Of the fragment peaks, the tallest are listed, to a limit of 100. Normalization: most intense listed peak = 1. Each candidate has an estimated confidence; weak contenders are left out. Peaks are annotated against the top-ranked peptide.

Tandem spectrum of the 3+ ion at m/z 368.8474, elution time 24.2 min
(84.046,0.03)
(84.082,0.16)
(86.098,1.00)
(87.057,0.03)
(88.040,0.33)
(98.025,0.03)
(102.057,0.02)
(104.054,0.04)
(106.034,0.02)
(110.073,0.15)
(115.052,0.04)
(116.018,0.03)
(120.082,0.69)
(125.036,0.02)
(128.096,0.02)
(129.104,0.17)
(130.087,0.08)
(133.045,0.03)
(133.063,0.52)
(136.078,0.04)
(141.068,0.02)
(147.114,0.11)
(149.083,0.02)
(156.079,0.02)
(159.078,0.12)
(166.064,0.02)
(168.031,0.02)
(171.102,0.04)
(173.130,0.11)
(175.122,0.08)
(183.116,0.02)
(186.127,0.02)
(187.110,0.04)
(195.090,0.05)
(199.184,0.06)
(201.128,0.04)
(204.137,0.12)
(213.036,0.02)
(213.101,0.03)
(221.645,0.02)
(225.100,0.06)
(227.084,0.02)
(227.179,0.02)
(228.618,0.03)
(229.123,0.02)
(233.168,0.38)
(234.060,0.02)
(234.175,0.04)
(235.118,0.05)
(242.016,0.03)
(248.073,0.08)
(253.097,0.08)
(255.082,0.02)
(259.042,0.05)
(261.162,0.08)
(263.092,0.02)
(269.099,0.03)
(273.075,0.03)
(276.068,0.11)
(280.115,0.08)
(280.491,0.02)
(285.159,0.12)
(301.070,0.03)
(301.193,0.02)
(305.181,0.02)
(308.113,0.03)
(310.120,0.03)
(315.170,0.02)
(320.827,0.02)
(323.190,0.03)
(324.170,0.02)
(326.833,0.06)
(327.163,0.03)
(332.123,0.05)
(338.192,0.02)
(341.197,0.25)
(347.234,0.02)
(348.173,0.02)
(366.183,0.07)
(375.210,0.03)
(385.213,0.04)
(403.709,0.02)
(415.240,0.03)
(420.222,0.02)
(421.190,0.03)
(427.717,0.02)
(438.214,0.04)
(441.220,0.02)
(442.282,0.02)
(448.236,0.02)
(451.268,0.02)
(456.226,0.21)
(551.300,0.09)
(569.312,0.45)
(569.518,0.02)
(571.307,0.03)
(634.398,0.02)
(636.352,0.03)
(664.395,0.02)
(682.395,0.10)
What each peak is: imm(K-NH3) (84.082) | imm(L/I) (86.098) | a1 (88.040) | imm(H) (110.073) | imm(F) (120.082) | y1-H2O (129.104) | y1-NH3 (130.087) | imm(C(cam)) (133.045) | y1 (147.114) | y3++ (171.102) | y2-H2O (186.127) | y2-NH3 (187.110) | internal HG (195.090) | internal IL-CO (199.184) | internal LD-CO (201.128) | y2 (204.137) | internal DH-CO (225.100) | internal IL (227.179) | y4++ (228.618) | internal LD (229.123) | internal FI-CO (233.168) | a2 (248.073) | internal DH (253.097) | internal FI (261.162) | b2 (276.068) | y5++ (285.159) | internal DHG (310.120) | y3-NH3 (324.170) | y3 (341.197) | internal LDH (366.183) | y7++ (415.240) | y4-H2O (438.214) | y4 (456.226) | y5-H2O (551.300) | y5 (569.312) | y6 (682.395)
Ranking:
  DC(+57.02)FILDHGK | 99%
PTMs: carbamidomethylation on C2 | Precursor mass error: +12.1 ppm | Intensity explained: 69% | Backbone bonds with an ion: 7 of 8 | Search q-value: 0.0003 | Termini: one end was not made by the enzyme | Residues whose order the peaks leave open: D1-C2

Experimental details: The sample material stems from Homo sapiens. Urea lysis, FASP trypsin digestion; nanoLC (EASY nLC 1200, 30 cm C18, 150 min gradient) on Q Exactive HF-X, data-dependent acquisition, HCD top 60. Sample details: strain: HK-2; material: cells; treatment: sodium oxalate. Proteolysis: trypsin. How were the ions fragmented? By HCD.